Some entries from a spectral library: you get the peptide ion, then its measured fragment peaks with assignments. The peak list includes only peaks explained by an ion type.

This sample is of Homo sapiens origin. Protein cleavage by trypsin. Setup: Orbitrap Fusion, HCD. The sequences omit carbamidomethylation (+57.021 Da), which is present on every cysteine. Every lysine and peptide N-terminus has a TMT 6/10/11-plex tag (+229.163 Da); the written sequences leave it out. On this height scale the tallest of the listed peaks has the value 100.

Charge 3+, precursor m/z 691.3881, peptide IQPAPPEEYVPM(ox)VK
136.075   72 "immonium Y"
230.170   100 "whole tag"
315.259   9 "a1"
324.153   18 "internal PPE"
328.218   14 "y4-CH4SO²⁺"
343.254   26 "b1"
356.147   7 "internal PEE"
360.219   30 "y4²⁺"
376.275   75 "y1"
453.196   44 "internal PPEE"
471.313   42 "b2"
475.350   28 "y2"
568.367   9 "b3"
611.407   16 "a4"
616.261   7 "internal PPEEY"
622.381   8 "y3"
639.401   91 "b4"
655.432   73 "y4-CH4SO"
719.433   36 "y4"
962.549   7 "b7"
1091.586   35 "b8"
1254.670   10 "b9"
Est. probability: 99%

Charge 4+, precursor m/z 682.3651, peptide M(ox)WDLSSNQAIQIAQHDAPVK
159.091   37 "immonium W"
230.169   66 "whole tag"
313.184   29 "internal QAI"
376.274   69 "y1"
377.205   16 "b1"
448.265   22 "y6²⁺"
563.277   59 "b2"
572.396   100 "y3"
614.309   47 "b3-CH4SO"
643.434   60 "y4"
659.870   21 "y10-NH3²⁺"
678.308   64 "b3"
758.461   52 "y5"
791.391   53 "b4"
814.429   17 "b5-CH4SO"
878.423   32 "b5"
895.525   31 "y6"
947.460   17 "b6-H2O"
1079.521   24 "b7"
1094.617   16 "y8"
Est. probability: 99%

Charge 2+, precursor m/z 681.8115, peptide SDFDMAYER
120.081   10 "immonium F"
136.075   66 "immonium Y"
157.108   5 "y1-H2O"
158.092   15 "y1-NH3"
175.118   84 "y1"
207.113   4 "internal AY-CO"
230.170   48 "whole tag"
235.108   5 "internal AY"
263.102   6 "internal DF"
265.117   7 "internal YE-CO"
287.134   11 "y2-NH3"
289.207   9 "a1"
293.113   11 "internal YE"
304.161   7 "y2"
317.203   9 "b1"
318.114   5 "internal DMA"
366.150   3 "internal MAY"
378.128   6 "internal DFD"
432.233   34 "b2"
450.197   14 "y3-NH3"
467.224   4 "y3"
521.228   4 "y4-NH3"
538.263   8 "y4"
579.301   7 "b3"
652.269   6 "y5-NH3"
669.301   77 "y5"
694.323   100 "b4"
825.361   43 "b5"
896.398   45 "b6"
931.397   36 "y7"
1046.417   11 "y8"
1059.463   10 "b7"
1188.498   9 "b8"
Est. probability: 99%

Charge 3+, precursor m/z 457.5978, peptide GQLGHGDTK
167.093   14 "internal GH-CO"
195.087   13 "internal GH"
230.171   28 "whole tag"
287.192   8 "b1"
310.115   6 "internal HGD"
361.711   9 "b5²⁺"
376.275   19 "y1"
387.254   16 "a2"
390.222   5 "b6²⁺"
393.718   16 "y5²⁺"
415.250   71 "b2"
438.728   4 "b7-H2O²⁺"
447.735   8 "b7²⁺"
451.597   4 "prec-H2O³⁺"
459.309   3 "y2-H2O"
477.322   51 "y2"
500.339   17 "a3"
528.334   31 "b3"
557.358   4 "a4"
568.333   3 "b4-NH3"
585.354   100 "b4"
592.349   19 "y3"
649.372   77 "y4"
786.427   6 "y5"
843.458   4 "y6"
894.457   4 "b7"
Est. probability: 99%

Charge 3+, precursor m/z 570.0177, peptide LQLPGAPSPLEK
155.081   20 "internal PG"
157.097   32 "internal PS-CO"
167.082   19 "internal PS-H2O"
183.148   44 "internal LP-CO"
185.092   21 "internal PS"
211.144   16 "internal LP"
226.118   17 "internal PGA"
230.170   100 "whole tag"
315.259   20 "a1"
343.253   51 "b1"
358.230   26 "y4²⁺"
376.274   77 "y1"
401.746   8 "y5²⁺"
471.312   97 "b2"
487.312   7 "y2-H2O"
505.316   95 "y2"
584.396   95 "b3"
618.400   52 "y3"
715.456   63 "y4"
738.469   73 "b5"
781.511   32 "a6"
802.485   17 "y5"
809.511   47 "b6"
899.540   13 "y6"
993.589   8 "b8"
Est. probability: 99%

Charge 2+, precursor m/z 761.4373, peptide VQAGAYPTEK
136.075   5 "immonium Y"
200.103   2 "internal QA"
230.170   100 "whole tag"
257.122   2 "internal QAG"
301.243   31 "a1"
328.158   4 "internal QAGA"
329.238   44 "b1"
376.275   30 "y1"
429.302   6 "a2"
457.296   36 "b2"
487.305   2 "y2-H2O"
500.339   7 "a3"
505.318   13 "y2"
528.334   15 "b3"
585.354   23 "b4"
606.366   4 "y3"
628.396   13 "a5"
656.391   46 "b5"
685.411   4 "y4-H2O"
703.417   78 "y4"
752.430   2 "prec-H2O²⁺"
752.926   6 "prec-NH3²⁺"
791.465   12 "a6"
819.455   38 "b6"
866.480   21 "y5"
937.522   4 "y6"
994.538   14 "y7"
1017.549   2 "b8"
1065.565   13 "y8"
1146.593   5 "b9"
1176.598   8 "y9-NH3"
1193.642   13 "y9"
Est. probability: 99%